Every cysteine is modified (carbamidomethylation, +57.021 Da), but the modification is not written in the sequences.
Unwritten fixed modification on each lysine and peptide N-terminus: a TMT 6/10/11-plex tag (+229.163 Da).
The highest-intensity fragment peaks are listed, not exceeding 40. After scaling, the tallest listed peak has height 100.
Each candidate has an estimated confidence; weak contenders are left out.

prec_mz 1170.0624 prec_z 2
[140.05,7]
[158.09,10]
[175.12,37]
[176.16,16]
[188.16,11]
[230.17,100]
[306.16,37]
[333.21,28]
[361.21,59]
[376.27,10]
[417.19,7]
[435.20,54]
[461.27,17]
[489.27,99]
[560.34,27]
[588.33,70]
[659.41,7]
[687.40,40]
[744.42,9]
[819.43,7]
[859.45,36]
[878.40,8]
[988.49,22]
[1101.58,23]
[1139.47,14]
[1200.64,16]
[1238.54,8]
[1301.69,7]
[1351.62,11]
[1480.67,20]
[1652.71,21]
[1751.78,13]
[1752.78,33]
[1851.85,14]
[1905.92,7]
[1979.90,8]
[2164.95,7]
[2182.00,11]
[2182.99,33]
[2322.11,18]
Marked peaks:
m/z 158.09: y1-NH3
m/z 175.12: y1
m/z 230.17: whole tag
m/z 306.16: y2
m/z 333.21: a1
m/z 361.21: b1
m/z 417.19: y3-H2O
m/z 435.20: y3
m/z 461.27: a2
m/z 489.27: b2
m/z 560.34: a3
m/z 588.33: b3
m/z 659.41: a4
m/z 687.40: b4
m/z 744.42: b5
m/z 859.45: b6
m/z 878.40: y7
m/z 988.49: b7
m/z 1101.58: b8
m/z 1139.47: y9
m/z 1200.64: b9
m/z 1238.54: y10
m/z 1301.69: b10
m/z 1351.62: y11
m/z 1480.67: y12
m/z 1652.71: y14
m/z 1751.78: y15
Peptide candidates:
* MQVVGDELVTCSLQDEMR, very strong
Mods: only the fixed ones
Molecular formula: C93[13C]4H164N25[15N]O34S3
Calculated monoisotopic mass: 2338.1170 Da
Precursor mass error: -2.9 ppm
Backbone bonds with an ion: 14 of 17
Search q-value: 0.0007
Taxon: Nematostella vectensis

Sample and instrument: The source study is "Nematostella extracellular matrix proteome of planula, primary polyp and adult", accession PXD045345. Organism: Nematostella vectensis. Conditions of this sample: material: decellularized mesoglea (extracellular matrix). Protein digestion was performed with trypsin. The spectra were recorded on Q Exactive.